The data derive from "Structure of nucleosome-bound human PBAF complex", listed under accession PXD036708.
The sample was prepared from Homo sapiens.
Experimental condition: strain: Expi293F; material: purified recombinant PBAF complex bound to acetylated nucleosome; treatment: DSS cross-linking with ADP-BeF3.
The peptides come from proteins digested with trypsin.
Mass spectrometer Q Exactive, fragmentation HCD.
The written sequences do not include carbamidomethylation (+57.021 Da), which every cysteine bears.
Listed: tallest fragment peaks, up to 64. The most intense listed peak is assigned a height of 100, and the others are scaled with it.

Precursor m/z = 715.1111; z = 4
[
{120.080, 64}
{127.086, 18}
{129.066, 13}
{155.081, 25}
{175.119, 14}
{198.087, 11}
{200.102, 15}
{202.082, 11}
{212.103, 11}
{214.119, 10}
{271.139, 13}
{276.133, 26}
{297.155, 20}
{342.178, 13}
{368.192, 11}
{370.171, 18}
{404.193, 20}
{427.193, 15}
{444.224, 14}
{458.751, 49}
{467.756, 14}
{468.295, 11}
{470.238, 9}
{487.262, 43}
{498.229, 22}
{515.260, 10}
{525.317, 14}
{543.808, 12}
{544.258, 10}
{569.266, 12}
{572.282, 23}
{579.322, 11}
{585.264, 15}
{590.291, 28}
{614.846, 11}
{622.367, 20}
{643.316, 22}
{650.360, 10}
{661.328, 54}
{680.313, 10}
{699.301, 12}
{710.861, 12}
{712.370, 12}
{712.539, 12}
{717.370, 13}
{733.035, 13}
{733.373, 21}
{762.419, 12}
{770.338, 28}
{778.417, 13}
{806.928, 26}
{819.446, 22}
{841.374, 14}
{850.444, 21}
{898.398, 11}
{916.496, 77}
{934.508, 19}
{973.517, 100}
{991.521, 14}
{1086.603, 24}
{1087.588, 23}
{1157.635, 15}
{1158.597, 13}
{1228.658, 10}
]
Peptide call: none found
Precursor neutral mass: 2856.415 Da